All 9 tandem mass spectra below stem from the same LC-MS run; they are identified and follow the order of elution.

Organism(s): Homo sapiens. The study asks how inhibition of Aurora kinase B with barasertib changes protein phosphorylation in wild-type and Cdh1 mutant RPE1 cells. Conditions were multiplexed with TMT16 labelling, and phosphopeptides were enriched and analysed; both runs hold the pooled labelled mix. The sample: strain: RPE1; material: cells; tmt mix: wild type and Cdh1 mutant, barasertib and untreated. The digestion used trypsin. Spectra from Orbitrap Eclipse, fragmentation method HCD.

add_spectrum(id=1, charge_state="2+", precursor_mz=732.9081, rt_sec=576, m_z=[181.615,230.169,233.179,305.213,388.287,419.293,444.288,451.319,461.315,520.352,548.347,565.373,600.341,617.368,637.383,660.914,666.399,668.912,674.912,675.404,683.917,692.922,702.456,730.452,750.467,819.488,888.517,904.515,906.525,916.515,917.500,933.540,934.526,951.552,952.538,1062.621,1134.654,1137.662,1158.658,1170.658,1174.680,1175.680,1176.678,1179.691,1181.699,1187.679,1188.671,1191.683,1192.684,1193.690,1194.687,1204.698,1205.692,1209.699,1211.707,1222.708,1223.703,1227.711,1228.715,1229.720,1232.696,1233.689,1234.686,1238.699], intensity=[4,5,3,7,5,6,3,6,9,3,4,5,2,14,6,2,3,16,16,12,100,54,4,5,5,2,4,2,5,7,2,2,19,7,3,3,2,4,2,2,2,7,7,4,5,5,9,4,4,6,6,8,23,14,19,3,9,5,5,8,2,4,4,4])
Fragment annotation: 305.213 (intact tag); 451.319 (y1); 461.315 (b1); 520.352 (a2); 548.347 (b2); 617.368 (b3-H3PO4); 637.383 (y3); 683.917 (p-H3PO4²⁺); 730.452 (b4-H3PO4); 750.467 (y4); 819.488 (y5-H3PO4); 906.525 (y6-H3PO4); 916.515 (b6-H3PO4)
Possible sequences: {"(+304.21)-RSS(+79.97)LGEK(+304.21)": "98%"}
Precursor mass error: +1.5 ppm | Protein: Rab11 family-interacting protein 5 (RAB11FIP5, Q9BXF6)

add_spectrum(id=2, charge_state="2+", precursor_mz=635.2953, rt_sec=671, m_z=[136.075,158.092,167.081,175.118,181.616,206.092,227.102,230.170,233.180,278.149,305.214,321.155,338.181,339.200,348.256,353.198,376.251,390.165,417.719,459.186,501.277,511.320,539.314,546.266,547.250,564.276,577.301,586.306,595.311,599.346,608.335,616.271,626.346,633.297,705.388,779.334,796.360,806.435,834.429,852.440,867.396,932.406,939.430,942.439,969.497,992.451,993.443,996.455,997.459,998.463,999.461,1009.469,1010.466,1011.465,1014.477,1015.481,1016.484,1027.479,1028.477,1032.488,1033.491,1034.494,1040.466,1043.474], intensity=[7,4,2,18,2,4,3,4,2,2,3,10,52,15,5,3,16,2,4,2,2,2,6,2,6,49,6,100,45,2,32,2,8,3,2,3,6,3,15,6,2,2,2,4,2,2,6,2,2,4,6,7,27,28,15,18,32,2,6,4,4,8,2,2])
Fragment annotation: 136.075 (imm Y); 158.092 (y1-NH3); 175.118 (y1); 227.102 (int. PE); 305.214 (intact tag); 321.155 (y2-NH3); 338.181 (y2); 348.256 (a1); 376.251 (b1); 390.165 (int. PEY); 511.320 (a2); 539.314 (b2); 546.266 (y4-H2O); 547.250 (y4-NH3); 564.276 (y4); 586.306 (p-H3PO4²⁺); 608.335 (b3-H3PO4); 633.297 (y5-H3PO4); 705.388 (b4-H3PO4); 796.360 (y6-H3PO4); 834.429 (b5-H3PO4); 932.406 (b5)
Possible sequences: {"(+304.21)-AYS(+79.97)PEYR": "99%"}
Precursor mass error: -0.2 ppm | Protein: Tight junction protein 2 (TJP2, Q9UDY2)

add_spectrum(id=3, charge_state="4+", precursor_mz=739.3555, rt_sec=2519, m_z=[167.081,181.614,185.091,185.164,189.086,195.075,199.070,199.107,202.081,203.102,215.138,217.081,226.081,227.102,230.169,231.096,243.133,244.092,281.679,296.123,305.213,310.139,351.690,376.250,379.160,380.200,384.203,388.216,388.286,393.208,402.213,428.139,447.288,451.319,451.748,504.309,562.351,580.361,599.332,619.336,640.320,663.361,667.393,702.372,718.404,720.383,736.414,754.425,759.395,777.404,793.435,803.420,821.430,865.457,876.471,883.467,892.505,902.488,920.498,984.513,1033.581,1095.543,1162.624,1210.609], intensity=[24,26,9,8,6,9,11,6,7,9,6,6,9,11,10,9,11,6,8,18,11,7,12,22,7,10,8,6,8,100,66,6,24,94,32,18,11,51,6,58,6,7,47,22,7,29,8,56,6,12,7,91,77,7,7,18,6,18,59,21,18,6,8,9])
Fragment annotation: 185.091 (int. TT-H2O); 189.086 (int. DT-CO); 199.070 (int. DT-H2O); 199.107 (int. PE-CO); 202.081 (int. NS); 203.102 (int. TT); 215.138 (int. IE-CO); 217.081 (int. DT); 226.081 (int. EN-H2O); 227.102 (int. PE); 231.096 (int. ET); 243.133 (int. IE); 244.092 (int. EN); 281.679 (y2-H2O²⁺); 305.213 (intact tag); 376.250 (b1); 447.288 (b2); 451.319 (y1); 504.309 (b3); 562.351 (y2-H2O); 580.361 (y2); 619.336 (b4); 640.320 (y9-H3PO4²⁺); 667.393 (y3); 702.372 (b5-H2O); 720.383 (b5); 736.414 (y4-H2O); 754.425 (y4); 793.435 (a6); 803.420 (b6-H2O); 821.430 (b6); 865.457 (y5-H2O); 883.467 (y5); 892.505 (a7); 902.488 (b7-H2O); 920.498 (b7); 984.513 (y6); 1033.581 (b8); 1095.543 (y7-H2O); 1162.624 (b9); 1210.609 (y8)
Possible sequences: {"(+304.21)-AAGDTTVIENSDVS(+79.97)PETESSEK(+304.21)": "90%", "(+304.21)-AAGDTTVIENS(+79.97)DVSPETESSEK(+304.21)": "10%"}
The doubt is over which residue is modified.
Precursor mass error: -0.3 ppm | Protein: Kinectin (KTN1, Q86UP2)

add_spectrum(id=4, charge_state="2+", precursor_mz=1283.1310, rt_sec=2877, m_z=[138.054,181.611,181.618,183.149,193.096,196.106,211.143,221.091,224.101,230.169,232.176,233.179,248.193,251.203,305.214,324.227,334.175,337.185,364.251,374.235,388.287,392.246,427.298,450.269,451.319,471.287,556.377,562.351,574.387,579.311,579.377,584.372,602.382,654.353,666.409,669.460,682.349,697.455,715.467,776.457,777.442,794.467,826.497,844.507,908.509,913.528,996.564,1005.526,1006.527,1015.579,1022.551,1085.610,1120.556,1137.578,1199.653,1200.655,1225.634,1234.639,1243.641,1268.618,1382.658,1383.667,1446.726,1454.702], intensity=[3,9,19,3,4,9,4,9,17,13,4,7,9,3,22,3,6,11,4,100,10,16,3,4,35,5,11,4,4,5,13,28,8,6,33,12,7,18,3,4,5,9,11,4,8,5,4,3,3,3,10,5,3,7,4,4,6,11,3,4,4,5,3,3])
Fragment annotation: 305.214 (intact tag); 324.227 (int. PLI); 451.319 (y1); 471.287 (b2-H3PO4); 562.351 (y2-NH3); 579.377 (y2); 584.372 (b3-H3PO4); 654.353 (a3); 666.409 (y3); 682.349 (b3); 697.455 (b4-H3PO4); 776.457 (y4-H2O); 777.442 (y4-NH3); 794.467 (y4); 826.497 (b5-H3PO4); 908.509 (y5); 913.528 (b6-H3PO4); 1005.526 (y6-NH3); 1006.527 (y6-NH3 isotope); 1022.551 (y6); 1085.610 (b8-H3PO4); 1120.556 (y7-NH3); 1137.578 (y7); 1199.653 (b9-H3PO4); 1200.655 (b9-H3PO4 isotope); 1268.618 (y8); 1382.658 (y9); 1383.667 (y9 isotope)
Possible sequences: {"(+304.21)-S(+79.97)PLIESTANMDNNQSQK(+304.21)": "85%", "(+304.21)-SPLIES(+79.97)TANMDNNQSQK(+304.21)": "10%"}
The doubt is over which residue is modified.
Precursor mass error: +1.4 ppm | Protein: Protein phosphatase 1 regulatory subunit 12A (PPP1R12A, O14974)

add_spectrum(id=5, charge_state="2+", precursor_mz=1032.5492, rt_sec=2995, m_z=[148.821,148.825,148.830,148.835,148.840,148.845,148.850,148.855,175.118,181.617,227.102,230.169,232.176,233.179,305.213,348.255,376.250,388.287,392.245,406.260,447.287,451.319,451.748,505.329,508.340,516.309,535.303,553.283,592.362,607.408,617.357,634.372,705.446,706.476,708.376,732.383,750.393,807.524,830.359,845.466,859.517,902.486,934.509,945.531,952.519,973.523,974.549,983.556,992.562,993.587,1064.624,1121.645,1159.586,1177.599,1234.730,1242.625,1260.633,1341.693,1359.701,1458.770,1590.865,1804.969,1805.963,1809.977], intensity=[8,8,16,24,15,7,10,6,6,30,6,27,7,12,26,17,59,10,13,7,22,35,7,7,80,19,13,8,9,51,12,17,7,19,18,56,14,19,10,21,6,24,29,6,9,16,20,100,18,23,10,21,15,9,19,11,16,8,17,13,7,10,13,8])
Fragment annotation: 305.213 (intact tag); 348.255 (a1); 376.250 (b1); 447.287 (b2); 451.319 (y1); 508.340 (y2); 516.309 (b3-H3PO4); 607.408 (y3); 617.357 (b4-H3PO4); 706.476 (y4); 732.383 (b5-H3PO4); 807.524 (y5); 830.359 (b5); 845.466 (b6-H3PO4); 902.486 (b7-H3PO4); 973.523 (b8-H3PO4); 983.556 (p-H3PO4²⁺); 993.587 (y7); 1064.624 (y8); 1121.645 (y9); 1159.586 (b10-H3PO4); 1234.730 (y10); 1260.633 (b11-H3PO4); 1359.701 (b12-H3PO4); 1458.770 (b13-H3PO4); 1590.865 (y14-H3PO4)
Possible sequences: {"(+304.21)-AAS(+79.97)TDLGAGETVVGK(+304.21)": "85%", "(+304.21)-AAST(+79.97)DLGAGETVVGK(+304.21)": "10%"}
The doubt is over which residue is modified.
Precursor mass error: +2.0 ppm | Protein: R3H domain-containing protein 1 (R3HDM1, Q15032)

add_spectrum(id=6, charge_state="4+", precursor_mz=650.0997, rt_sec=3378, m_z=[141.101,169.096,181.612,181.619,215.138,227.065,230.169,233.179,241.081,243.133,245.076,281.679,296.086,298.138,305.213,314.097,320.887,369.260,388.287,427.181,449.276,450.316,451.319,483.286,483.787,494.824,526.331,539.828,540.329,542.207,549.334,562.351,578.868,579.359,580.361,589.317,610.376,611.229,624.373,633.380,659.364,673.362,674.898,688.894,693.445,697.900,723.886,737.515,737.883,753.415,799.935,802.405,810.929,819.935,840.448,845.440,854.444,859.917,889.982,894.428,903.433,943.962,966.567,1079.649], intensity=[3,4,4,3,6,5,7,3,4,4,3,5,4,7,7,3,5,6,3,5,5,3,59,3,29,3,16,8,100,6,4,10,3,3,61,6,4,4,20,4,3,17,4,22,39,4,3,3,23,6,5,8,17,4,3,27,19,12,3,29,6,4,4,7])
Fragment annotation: 141.101 (int. PA-CO); 169.096 (int. PA); 215.138 (int. LE-CO); 227.065 (int. ED-H2O); 243.133 (int. LE); 245.076 (int. ED); 281.679 (y2-H2O²⁺); 298.138 (int. PAE); 305.213 (intact tag); 369.260 (b1²⁺); 427.181 (int. PAEE); 449.276 (b2²⁺); 451.319 (y1); 483.787 (b3-H3PO4²⁺); 540.329 (b4-H3PO4²⁺); 542.207 (int. PAEED); 562.351 (y2-H2O); 580.361 (y2); 589.317 (b4²⁺); 624.373 (b6-H3PO4²⁺); 673.362 (b6²⁺); 688.894 (b7-H3PO4²⁺); 693.445 (y3); 737.515 (b1); 737.883 (b7²⁺); 753.415 (b8-H3PO4²⁺); 802.405 (b8²⁺); 810.929 (b9-H3PO4²⁺); 854.444 (b10-H3PO4²⁺); 859.917 (b9²⁺); 894.428 (b10-H2O²⁺); 903.433 (b10²⁺); 943.962 (b11-H2O²⁺); 966.567 (b3-H3PO4); 1079.649 (b4-H3PO4)
Possible sequences: {"(+304.21)-K(+304.21)C(+57.02)S(+79.97)LPAEEDSVLEK(+304.21)": "99%"}
Precursor mass error: +2.1 ppm | Protein: Microtubule-associated protein 4 (MAP4, P27816)

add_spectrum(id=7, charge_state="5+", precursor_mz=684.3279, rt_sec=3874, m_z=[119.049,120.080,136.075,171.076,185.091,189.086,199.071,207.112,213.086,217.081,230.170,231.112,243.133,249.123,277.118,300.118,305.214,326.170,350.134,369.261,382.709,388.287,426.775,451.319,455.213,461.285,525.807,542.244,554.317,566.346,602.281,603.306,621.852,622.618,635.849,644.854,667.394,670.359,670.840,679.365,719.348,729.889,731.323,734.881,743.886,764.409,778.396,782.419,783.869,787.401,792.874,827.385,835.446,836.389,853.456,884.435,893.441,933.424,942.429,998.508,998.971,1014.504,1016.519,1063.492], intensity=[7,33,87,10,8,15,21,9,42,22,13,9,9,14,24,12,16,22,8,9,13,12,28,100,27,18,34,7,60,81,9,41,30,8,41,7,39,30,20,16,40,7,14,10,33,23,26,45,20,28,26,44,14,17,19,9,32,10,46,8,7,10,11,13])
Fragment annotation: 120.080 (imm F); 136.075 (imm Y); 185.091 (int. SP); 189.086 (int. SE-CO); 199.071 (int. SE-H2O); 213.086 (int. PD); 217.081 (int. SE); 243.133 (int. LE); 249.123 (int. EF-CO); 277.118 (int. EF); 300.118 (int. SPD); 305.214 (intact tag); 326.170 (int. PDL); 350.134 (int. EGY); 369.261 (b1²⁺); 382.709 (y4-H2O²⁺); 426.775 (b2²⁺); 451.319 (y1); 455.213 (int. PDLE); 461.285 (b3-H3PO4²⁺); 525.807 (b4-H3PO4²⁺); 554.317 (b5-H3PO4²⁺); 566.346 (y2); 602.281 (int. PDLEF); 603.306 (b5²⁺); 635.849 (b6-H3PO4²⁺); 667.394 (y3); 679.365 (b7-H3PO4²⁺); 719.348 (b7-H2O²⁺); 731.323 (int. PDLEFE); 743.886 (b8-H3PO4²⁺); 764.409 (y4-H2O); 782.419 (y4); 783.869 (b8-H2O²⁺); 787.401 (b9-H3PO4²⁺); 792.874 (b8²⁺); 827.385 (b9-H2O²⁺); 835.446 (y5-H2O); 836.389 (b9²⁺); 853.456 (y5); 893.441 (b11-H3PO4²⁺); 933.424 (b11-H2O²⁺); 942.429 (b11²⁺); 998.508 (y6-H2O); 998.971 (b12²⁺); 1014.504 (b13-H3PO4²⁺); 1016.519 (y6); 1063.492 (b13²⁺)
Possible sequences: {"(+304.21)-K(+304.21)DS(+79.97)EGYSESPDLEFEYADTDK(+304.21)": "99%"}
Precursor mass error: +0.7 ppm | Protein: Striatin-interacting protein 1 (STRIP1, Q5VSL9)

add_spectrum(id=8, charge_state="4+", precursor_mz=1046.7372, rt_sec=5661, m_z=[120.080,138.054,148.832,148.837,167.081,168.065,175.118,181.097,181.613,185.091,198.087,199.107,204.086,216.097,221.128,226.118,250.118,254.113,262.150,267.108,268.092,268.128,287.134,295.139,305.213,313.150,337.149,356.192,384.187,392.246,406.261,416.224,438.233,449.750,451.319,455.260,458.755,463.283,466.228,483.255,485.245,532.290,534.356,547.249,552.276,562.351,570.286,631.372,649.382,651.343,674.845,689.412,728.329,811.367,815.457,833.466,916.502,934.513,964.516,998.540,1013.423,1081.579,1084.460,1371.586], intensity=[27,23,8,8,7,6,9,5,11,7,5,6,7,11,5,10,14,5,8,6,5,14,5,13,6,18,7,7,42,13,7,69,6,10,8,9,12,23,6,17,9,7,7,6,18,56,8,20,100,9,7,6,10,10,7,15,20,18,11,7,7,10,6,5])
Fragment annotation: 120.080 (imm F); 167.081 (int. SP-H2O); 175.118 (y1); 181.097 (int. PT-H2O); 185.091 (int. SP); 198.087 (int. NT-H2O); 199.107 (int. PT); 216.097 (int. NT); 262.150 (y2); 287.134 (int. TNA); 295.139 (int. PTN-H2O); 305.213 (intact tag); 313.150 (int. PTN); 384.187 (int. PTNA); 392.246 (b1); 416.224 (y4); 463.283 (b2); 483.255 (int. PTNAV); 485.245 (y5-H3PO4); 534.356 (a3); 547.249 (int. PSTFN); 562.351 (b3); 570.286 (int. PTNAVS); 631.372 (b4-H2O); 649.382 (b4); 728.329 (y8-H3PO4); 815.457 (b6-H2O); 833.466 (b6); 916.502 (b7-H2O); 934.513 (b7); 1081.579 (b8)
Possible sequences: {"(+304.21)-SAVSPSTFNTSIPTNAVSVVSSVDSAQASDM(+15.99)GGES(+79.97)PGSR": "90%"}
Precursor mass error: -0.7 ppm | Protein: Lipopolysaccharide-responsive and beige-like anchor protein (LRBA, P50851)

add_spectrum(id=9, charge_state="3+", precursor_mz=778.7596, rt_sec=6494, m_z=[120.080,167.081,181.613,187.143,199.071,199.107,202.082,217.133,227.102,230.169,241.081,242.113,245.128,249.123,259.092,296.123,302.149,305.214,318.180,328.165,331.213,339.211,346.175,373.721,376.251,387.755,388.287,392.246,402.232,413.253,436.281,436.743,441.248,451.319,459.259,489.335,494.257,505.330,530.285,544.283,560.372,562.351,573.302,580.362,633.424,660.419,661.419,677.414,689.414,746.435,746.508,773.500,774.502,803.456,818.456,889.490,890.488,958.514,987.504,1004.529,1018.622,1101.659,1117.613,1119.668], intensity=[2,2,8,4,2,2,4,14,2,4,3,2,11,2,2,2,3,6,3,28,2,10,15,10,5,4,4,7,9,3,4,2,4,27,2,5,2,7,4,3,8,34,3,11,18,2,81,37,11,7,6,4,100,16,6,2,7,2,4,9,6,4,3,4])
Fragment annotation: 120.080 (imm F); 199.107 (int. PE-CO); 202.082 (int. NS); 217.133 (int. PF-CO); 227.102 (int. PE); 245.128 (int. PF); 249.123 (int. FT); 305.214 (intact tag); 328.165 (int. PFT-H2O); 339.211 (y3²⁺); 346.175 (int. PFT); 373.721 (y4-H3PO4²⁺); 392.246 (b1); 402.232 (y5-H3PO4²⁺); 451.319 (y1); 459.259 (int. LPFT); 505.330 (b2); 562.351 (b3); 573.302 (int. PFTLN); 580.362 (y2); 633.424 (a4); 661.419 (b4); 677.414 (y3); 746.435 (y4-H3PO4); 746.508 (a5); 774.502 (b5); 803.456 (y5-H3PO4); 890.488 (y6-H3PO4); 1004.529 (y7-H3PO4); 1018.622 (b7); 1101.659 (b8-H2O); 1117.613 (y8-H3PO4); 1119.668 (b8)
Possible sequences: {"(+304.21)-SLGVLPFTLNSGS(+79.97)PEK(+304.21)": "99%"}
Precursor mass error: +1.7 ppm | Protein: Condensin-2 complex subunit D3 (NCAPD3, P42695)